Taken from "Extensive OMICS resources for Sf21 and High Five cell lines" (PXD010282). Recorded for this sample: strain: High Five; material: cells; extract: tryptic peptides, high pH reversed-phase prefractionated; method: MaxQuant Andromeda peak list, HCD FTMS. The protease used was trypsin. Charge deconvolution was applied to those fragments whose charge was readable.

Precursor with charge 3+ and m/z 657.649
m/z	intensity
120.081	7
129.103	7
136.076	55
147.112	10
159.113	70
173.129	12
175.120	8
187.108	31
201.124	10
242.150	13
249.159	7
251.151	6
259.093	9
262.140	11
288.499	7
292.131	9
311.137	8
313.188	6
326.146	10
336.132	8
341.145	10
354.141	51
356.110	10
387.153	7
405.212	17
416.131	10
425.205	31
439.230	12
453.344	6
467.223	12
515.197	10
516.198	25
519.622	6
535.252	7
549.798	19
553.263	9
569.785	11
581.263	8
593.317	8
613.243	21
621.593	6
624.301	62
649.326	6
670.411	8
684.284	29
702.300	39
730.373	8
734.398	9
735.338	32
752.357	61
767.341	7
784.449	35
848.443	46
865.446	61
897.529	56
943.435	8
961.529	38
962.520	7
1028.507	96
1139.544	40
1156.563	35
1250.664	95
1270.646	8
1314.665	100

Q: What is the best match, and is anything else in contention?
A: {"SVEEDAAIQYLQAQYDK": 0.99}

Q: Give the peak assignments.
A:
- 129.103: y1-H2O
- 136.076: immonium Y
- 147.112: y1
- 159.113: a2
- 187.108: b2
- 242.150: int(IQ)
- 259.093: int(EE)
- 262.140: y2
- 292.131: int(QY)
- 313.188: int(AIQ)
- 387.153: int(EDAA)
- 405.212: int(IQY)
- 425.205: y3
- 535.252: y4-H2O
- 553.263: y4
- 569.785: y9-H2O^2
- 613.243: b6-H2O
- 624.301: y5
- 684.284: b7-H2O
- 702.300: b7
- 735.338: y6-NH3
- 752.357: y6
- 865.446: y7
- 943.435: b9
- 1028.507: y8
- 1139.544: y9-NH3
- 1156.563: y9

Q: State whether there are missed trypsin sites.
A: Count: 0.

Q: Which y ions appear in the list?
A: y1, y2, y3, y4, y5, y6, y7, y8 and y9.